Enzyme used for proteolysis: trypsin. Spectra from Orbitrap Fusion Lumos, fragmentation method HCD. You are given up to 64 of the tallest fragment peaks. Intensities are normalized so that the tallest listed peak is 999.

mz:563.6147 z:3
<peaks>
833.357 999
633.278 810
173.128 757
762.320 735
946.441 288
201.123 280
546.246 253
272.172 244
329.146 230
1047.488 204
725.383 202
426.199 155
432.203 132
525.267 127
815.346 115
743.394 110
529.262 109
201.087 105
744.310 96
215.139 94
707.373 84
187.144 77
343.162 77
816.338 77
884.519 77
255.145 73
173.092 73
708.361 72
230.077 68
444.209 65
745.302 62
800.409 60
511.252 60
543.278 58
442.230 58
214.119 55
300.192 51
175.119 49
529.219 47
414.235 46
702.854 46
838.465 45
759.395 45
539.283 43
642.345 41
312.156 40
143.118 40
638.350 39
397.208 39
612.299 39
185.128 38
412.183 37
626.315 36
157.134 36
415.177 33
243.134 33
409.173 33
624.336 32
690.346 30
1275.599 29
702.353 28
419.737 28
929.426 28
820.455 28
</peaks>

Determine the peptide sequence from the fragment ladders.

The precursor is at m/z 563.6147, its charge is 3+, and its neutral mass is 1687.822 Da.

y series read C-terminus first; origin at water plus a proton (19.018):
y1 175.119: +156.101 = R
y2 272.172: +97.053 = P
y3 432.203: +160.031 = C(+57.02)
y4 546.246: +114.043 = N
y5 633.278: +87.032 = S
y6 762.320: +129.042 = E
y7 833.357: +71.037 = A
y8 946.441: +113.084 = L/I
y9 1047.488: +101.047 = T
y11 1275.599: +228.111 = perhaps D + L/I, or E + V, or M + P (order unknown)
Step from the final y ion to the whole peptide (MH+): 413.23 = an unresolved gap

The b ions, taken from the N-terminus, build up from a proton (1.007):
b2 201.123: +200.116 = perhaps L/I + S, or T + V (order unknown)
b3 300.192: +99.069 = V
b4 414.235: +114.043 = N
b5 529.262: +115.027 = D
b6 642.345: +113.083 = L/I
b7 743.394: +101.049 = T

Combined: (200.116 Da)VNDLTLAESNC(cam)PR. These steps give only the mass of each gap. Mass does not tell L from I, so L stands for either.

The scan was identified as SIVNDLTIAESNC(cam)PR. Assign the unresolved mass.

200.116: SI, 200.116 by calculation
Calculated mass 1687.820 Da; observed 1687.822 Da.

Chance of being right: 99%
Ions assigned:
ion	m/z
y7	833.357
y5	633.278
a2	173.128
y6	762.320
y8	946.441
b2	201.123
y4	546.246
y2	272.172
internal-VND	329.146
y9	1047.488
b7-H2O	725.383
y3	432.203
y7-H2O	815.346
b7	743.394
b5	529.262
internal-AE	201.087
y6-H2O	744.310
internal-LT	215.139
internal-LT-CO	187.144
internal-NDL	343.162
y7-NH3	816.338
y2-NH3	255.145
internal-AE-CO	173.092
internal-ND	230.077
internal-NDLT	444.209
b5-H2O	511.252
internal-IVND	442.230
internal-VN	214.119
b3	300.192
y1	175.119
y4-NH3	529.219
b4	414.235
b8-H2O	838.465
b6	642.345
b4-NH3	397.208
internal-IA	185.128
internal-IA-CO	157.134
y3-NH3	415.177
b6-H2O	624.336
y11	1275.599